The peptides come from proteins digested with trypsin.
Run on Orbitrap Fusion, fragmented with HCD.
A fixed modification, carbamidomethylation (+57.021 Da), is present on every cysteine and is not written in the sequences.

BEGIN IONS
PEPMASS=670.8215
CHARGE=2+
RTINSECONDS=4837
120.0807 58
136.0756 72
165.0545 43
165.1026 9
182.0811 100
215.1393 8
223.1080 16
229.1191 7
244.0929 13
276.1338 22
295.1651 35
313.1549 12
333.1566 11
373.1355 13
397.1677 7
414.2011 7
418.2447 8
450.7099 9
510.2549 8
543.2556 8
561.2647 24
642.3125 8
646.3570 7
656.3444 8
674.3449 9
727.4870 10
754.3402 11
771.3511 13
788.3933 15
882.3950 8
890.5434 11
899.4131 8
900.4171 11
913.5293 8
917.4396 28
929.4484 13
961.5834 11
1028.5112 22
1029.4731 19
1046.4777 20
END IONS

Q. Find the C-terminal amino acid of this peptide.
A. Tyrosine, i.e. Y.

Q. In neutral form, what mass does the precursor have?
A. M = (m/z − 1.00728) × 2 = 1339.628 Da.

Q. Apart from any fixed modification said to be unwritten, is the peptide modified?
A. Nope.

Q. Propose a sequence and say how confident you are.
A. FQGLDLNEELY, 99%

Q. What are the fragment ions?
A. 120.0807: imm(F), 136.0756: imm(Y), 182.0811: y1, 229.1191: int(LD), 244.0929: int(NE), 276.1338: b2, 295.1651: y2, 333.1566: b3, 373.1355: int(NEE), 414.2011: int(QGLD), 543.2556: b5-H2O, 561.2647: b5, 646.3570: a6, 656.3444: b6-H2O, 674.3449: b6, 788.3933: b7, 900.4171: b8-NH3, 917.4396: b8, 1046.4777: b9

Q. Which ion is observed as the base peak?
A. The peak at m/z 182.0811 is assigned to y1, which represents the last residue (Y), charge 1+.

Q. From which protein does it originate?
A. Heparan sulfate proteoglycan 2 (Hspg2, F1LTJ5), residues 3805 to 3815; it is shared, with other genes numbering 1.

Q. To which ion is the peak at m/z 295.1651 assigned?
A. m/z 295.1651 is y2: the last 2 residues (LY), charge 1+.

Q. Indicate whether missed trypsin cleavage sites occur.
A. None were missed.